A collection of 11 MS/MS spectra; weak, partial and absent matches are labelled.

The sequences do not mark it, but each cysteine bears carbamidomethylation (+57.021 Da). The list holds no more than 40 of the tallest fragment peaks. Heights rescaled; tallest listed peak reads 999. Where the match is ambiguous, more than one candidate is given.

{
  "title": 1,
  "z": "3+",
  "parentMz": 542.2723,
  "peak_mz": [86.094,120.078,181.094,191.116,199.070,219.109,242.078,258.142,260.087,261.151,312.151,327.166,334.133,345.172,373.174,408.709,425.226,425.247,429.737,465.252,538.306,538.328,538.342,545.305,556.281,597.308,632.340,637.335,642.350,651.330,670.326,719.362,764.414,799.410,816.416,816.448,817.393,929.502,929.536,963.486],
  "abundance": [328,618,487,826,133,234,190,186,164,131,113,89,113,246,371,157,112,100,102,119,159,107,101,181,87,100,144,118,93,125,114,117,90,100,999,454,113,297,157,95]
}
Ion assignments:
86.094	L/I immonium
408.709	y7++
651.330	b6
719.362	y6
816.416	y7
963.486	b10
ID: SYSVTLTGPGPWGFR - probable
Chemical formula: C76H109N19O21; Matched intensity: 21%; Bond coverage: 4 of 14; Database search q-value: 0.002; Residues the ladder does not order: S1-L6, T7-G8, P11-R15

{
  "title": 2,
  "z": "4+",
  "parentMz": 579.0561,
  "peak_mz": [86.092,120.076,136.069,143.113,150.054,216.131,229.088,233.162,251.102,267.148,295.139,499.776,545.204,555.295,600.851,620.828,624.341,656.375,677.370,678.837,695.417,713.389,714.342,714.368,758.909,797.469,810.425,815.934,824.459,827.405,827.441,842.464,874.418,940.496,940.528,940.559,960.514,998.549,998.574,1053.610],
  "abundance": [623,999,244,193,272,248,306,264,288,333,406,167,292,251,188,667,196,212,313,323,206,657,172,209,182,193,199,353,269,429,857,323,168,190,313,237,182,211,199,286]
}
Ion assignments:
499.776	y9++
555.295	y10-NH3++
620.828	y11++
677.370	y12++
758.909	y13++
815.934	y14++
842.464	y7
940.496	b17++
960.514	b8
998.549	y9
ID: VLQQTLNYINQGVSHALTWK - probable
Chemical formula: C105H165N29O30; Matched intensity: 22%; Bond coverage: 7 of 19; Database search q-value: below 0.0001; Residues the ladder does not order: V1-L6, N10-Q11, G12-V13, S14-L17, T18-K20

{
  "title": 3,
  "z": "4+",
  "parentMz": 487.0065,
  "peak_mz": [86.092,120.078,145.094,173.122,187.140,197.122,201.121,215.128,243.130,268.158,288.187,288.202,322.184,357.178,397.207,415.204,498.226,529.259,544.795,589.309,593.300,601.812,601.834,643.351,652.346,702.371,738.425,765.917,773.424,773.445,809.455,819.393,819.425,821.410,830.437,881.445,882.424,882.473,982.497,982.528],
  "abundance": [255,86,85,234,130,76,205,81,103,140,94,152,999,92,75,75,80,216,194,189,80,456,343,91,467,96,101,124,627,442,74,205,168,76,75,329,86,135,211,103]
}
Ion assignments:
120.078	F immonium
322.184	y2
357.178	int(LEN)
397.207	b4-H2O
529.259	b5
544.795	y9++
593.300	y10-NH3++
601.812	y10++
652.346	y11++
765.917	y13++
819.393	y7
821.410	y14-H2O++
830.437	y14++
ID: ATLENITNLRPVGEDFR - confident
Chemical formula: C84H137N25O28; Matched intensity: 40%; Bond coverage: 8 of 16; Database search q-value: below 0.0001; Residues the ladder does not order: A1-L3, L9-R10, P11-D15, F16-R17

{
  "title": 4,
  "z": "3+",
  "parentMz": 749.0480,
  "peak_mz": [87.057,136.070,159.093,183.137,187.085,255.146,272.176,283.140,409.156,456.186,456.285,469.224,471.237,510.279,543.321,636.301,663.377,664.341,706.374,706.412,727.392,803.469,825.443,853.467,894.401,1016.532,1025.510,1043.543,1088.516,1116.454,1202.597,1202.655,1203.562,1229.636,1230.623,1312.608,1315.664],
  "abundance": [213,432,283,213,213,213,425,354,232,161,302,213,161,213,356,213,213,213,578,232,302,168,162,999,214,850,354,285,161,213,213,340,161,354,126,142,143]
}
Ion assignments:
87.057	N immonium
159.093	W immonium
255.146	y2-NH3
272.176	y2
456.285	y4
543.321	y5
706.374	y11-NH3++
853.467	y7
1016.532	y8
1025.510	b10-H2O
1202.597	y9
1315.664	y10
ID: SSNWGTSPLLWYFYSALPR - probable
Chemical formula: C108H149N25O28; Matched intensity: 46%; Bond coverage: 7 of 18; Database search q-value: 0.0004; Residues the ladder does not order: S1-L9, F13-Y14, A16-L17, P18-R19

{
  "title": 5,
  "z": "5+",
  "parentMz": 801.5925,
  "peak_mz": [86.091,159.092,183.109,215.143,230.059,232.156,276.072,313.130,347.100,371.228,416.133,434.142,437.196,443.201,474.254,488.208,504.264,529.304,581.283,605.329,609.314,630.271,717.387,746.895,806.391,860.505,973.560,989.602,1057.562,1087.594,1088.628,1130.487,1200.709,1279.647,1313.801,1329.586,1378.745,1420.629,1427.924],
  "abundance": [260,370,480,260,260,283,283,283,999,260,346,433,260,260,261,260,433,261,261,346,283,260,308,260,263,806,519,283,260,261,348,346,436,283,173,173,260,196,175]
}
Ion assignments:
159.092	W immonium
347.100	b3
371.228	int(LGSL)
504.264	y4
973.560	y9
1087.594	y10
ID: CDASPVTNNTIQFHCDPSFWAQNIINLGSLVIEDK - possible

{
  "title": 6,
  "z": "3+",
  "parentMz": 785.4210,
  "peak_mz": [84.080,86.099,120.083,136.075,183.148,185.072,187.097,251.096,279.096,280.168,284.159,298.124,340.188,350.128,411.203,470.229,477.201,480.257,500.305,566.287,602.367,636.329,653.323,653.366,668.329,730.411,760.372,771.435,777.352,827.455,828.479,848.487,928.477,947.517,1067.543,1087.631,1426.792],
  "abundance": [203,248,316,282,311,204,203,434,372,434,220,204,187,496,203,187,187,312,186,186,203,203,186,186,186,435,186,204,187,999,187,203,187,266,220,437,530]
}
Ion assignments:
86.099	L/I immonium
120.083	F immonium
136.075	Y immonium
279.096	b2
340.188	int(PLE)
350.128	b3
730.411	y6
827.455	y7
928.477	b9
1087.631	y9
1426.792	y12
ID: DYAAPIPTVPLEFLPEEIALR - probable
Chemical formula: C111H172N24O32; Matched intensity: 43%; Bond coverage: 6 of 20; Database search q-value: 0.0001; Residues the ladder does not order: D1-Y2, A4-V9, P10-E12, F13-L14, E16-R21

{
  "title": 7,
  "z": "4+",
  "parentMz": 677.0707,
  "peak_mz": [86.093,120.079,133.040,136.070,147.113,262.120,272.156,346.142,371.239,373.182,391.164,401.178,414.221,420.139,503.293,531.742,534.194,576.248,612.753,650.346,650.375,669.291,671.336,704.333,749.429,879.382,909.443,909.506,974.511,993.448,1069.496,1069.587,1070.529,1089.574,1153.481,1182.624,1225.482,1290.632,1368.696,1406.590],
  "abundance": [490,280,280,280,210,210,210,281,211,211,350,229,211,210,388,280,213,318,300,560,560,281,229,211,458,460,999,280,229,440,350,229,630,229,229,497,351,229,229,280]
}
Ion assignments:
120.079	F immonium
147.113	y1
391.164	int(FNE)
414.221	b3
420.139	int(CCV)
612.753	b10++
650.346	y5
669.291	b11++
749.429	y6
879.382	b7
909.443	y7
1069.496	y8
1406.590	b12-H2O
ID: LYHCAAYNCAISVICCVFNELK - probable
Chemical formula: C118H181N31O34S4; Matched intensity: 38%; Bond coverage: 9 of 21; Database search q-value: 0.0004; Residues the ladder does not order: L1-H3, C4-Y7, N8-A10, S12-I14, F18-L21

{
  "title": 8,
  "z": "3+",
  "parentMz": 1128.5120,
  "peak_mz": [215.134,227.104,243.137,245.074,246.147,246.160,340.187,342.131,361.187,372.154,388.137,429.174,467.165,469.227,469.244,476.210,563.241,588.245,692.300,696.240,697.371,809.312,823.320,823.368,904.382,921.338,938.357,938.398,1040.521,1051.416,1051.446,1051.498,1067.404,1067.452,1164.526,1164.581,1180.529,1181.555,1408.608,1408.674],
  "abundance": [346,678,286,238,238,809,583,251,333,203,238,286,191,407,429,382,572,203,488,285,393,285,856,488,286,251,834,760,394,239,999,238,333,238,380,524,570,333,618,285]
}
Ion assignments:
246.160	y2
340.187	int(EIP)
361.187	y3
388.137	int(EEE)
476.210	y4
563.241	y5
809.312	b6
823.320	y7
921.338	b7-NH3
938.357	b7
1051.446	y9
1067.404	b8
1164.526	y10
1408.608	y12
ID: LYDCQEEEIPELEIDVDELLDMESDDAR - probable
Chemical formula: C141H219N33O59S2; Matched intensity: 45%; Bond coverage: 11 of 27; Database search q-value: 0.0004; Residues the ladder does not order: L1-E6, I9-V16, D17-E18, L20-D21, M22-E23, A27-R28

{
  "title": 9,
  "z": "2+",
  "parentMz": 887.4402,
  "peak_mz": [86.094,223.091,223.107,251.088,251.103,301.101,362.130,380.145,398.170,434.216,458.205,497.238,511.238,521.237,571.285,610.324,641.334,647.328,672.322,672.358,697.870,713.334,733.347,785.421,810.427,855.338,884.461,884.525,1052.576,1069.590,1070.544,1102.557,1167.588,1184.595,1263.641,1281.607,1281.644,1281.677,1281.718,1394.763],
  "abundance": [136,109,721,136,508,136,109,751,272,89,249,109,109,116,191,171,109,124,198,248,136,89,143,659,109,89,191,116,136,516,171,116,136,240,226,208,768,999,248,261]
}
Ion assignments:
86.094	L/I immonium
571.285	y5
672.322	b6
810.427	y7-H2O
1102.557	b9
ID: SDELARHHRTHTGEK - possible

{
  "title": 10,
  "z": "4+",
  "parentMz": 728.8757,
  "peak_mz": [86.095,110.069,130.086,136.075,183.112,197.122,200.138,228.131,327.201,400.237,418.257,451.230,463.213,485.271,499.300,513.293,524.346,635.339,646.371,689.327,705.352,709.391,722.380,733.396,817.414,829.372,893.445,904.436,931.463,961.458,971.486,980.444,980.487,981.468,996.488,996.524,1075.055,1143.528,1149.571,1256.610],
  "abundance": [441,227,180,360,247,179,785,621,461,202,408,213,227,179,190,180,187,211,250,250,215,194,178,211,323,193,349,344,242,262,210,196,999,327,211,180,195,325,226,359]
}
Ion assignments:
86.095	L/I immonium
110.069	H immonium
130.086	y1-NH3
136.075	Y immonium
200.138	a2
228.131	b2
327.201	b3
418.257	y4
485.271	b5
646.371	y6
709.391	b7-NH3
733.396	y7
893.445	y8
971.486	y17-H2O++
980.487	y17++
1143.528	y10
1149.571	y20-NH3++
1256.610	y11
ID: NLVTGIQLNPNNHLQLYSCSLDGTIK - probable
Chemical formula: C126H206N36O41S; Matched intensity: 58%; Bond coverage: 10 of 25; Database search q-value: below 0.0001; Residues the ladder does not order: N1-L2, T4-G5, I6-N9, P10-Q15, Y17-S18, L21-D22, G23-K26

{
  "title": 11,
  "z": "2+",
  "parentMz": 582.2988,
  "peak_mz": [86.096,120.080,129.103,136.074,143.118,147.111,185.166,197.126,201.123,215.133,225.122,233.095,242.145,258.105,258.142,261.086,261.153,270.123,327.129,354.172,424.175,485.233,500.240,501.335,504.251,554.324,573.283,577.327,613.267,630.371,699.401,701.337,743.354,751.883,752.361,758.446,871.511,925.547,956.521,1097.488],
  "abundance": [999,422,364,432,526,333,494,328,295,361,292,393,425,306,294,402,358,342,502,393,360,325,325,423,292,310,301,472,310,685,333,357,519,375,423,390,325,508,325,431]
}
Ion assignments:
120.080	F immonium
129.103	y1-H2O
147.111	y1
261.153	y2
500.240	b8-H2O++
504.251	b4
573.283	parent-H2O++
ID: FRAERQDNK - probable
Chemical formula: C48H78N18O16; Matched intensity: 15%; Bond coverage: 3 of 8; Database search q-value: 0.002; Residues the ladder does not order: F1-E4, R5-D7

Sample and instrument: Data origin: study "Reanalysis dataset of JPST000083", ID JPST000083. The biological material was derived from Homo sapiens. Deep proteome profiling of a human induced pluripotent stem cell line by single-shot LC-MS/MS on a two-meter monolithic silica C18 capillary column without prefractionation. there are no experimental groups. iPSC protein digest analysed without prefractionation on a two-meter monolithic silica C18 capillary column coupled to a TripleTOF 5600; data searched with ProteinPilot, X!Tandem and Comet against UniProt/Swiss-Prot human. The digestion used trypsin. Measurements were performed with TripleTOF 5600 as the instrument.